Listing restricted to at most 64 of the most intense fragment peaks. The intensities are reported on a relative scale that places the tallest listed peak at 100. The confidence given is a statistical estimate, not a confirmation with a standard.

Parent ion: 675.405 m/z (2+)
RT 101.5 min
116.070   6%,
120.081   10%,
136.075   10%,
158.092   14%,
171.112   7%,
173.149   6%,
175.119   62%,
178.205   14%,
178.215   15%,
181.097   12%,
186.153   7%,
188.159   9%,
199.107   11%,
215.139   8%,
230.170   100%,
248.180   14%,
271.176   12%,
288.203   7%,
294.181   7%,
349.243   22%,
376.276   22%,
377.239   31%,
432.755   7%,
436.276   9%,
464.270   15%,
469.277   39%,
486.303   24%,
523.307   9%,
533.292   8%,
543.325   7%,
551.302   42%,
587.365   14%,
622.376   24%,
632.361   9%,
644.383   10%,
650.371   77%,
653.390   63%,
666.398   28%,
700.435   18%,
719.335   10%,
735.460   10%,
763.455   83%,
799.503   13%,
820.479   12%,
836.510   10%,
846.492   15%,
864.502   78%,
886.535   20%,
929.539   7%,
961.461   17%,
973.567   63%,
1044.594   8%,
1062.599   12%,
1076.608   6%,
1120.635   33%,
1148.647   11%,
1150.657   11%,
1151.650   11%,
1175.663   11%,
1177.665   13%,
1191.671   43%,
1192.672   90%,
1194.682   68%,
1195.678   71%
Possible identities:
1. [TMT6plex]-FSSVLTPTLR	0.99
Mods: a TMT 6/10/11-plex tag on the N-terminus
Formula: C59[13C]4H105N14[15N]O17
Explained intensity: 60%
Bonds covered: 8 of 9
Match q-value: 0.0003
Neutral mass: 1348.795 Da
Residues whose order the peaks leave open: P7-T8
Explained peaks: 120.081 [F immonium], 158.092 [y1-NH3], 171.112 [internal TP-CO], 175.119 [y1], 181.097 [internal TP-H2O], 199.107 [internal TP], 215.139 [internal LT], 230.170 [tag ion], 271.176 [y2-NH3], 288.203 [y2], 294.181 [y5^2+], 349.243 [a1], 377.239 [b1], 436.276 [a2], 464.270 [b2], 469.277 [y4-NH3], 486.303 [y4], 523.307 [a3], 533.292 [b3-H2O], 551.302 [b3], 622.376 [a4], 632.361 [b4-H2O], 650.371 [b4], 666.398 [prec-H2O^2+], 700.435 [y6], 735.460 [a5], 763.455 [b5], 799.503 [y7], 836.510 [a6], 846.492 [b6-H2O], 864.502 [b6], 886.535 [y8], 973.567 [y9], 1044.594 [b8-H2O], 1062.599 [b8]

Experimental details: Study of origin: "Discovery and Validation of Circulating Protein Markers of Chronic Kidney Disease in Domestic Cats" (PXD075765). The sample was sourced from Felis catus. Proteolysis was carried out with trypsin. Data were collected on Orbitrap Fusion Lumos.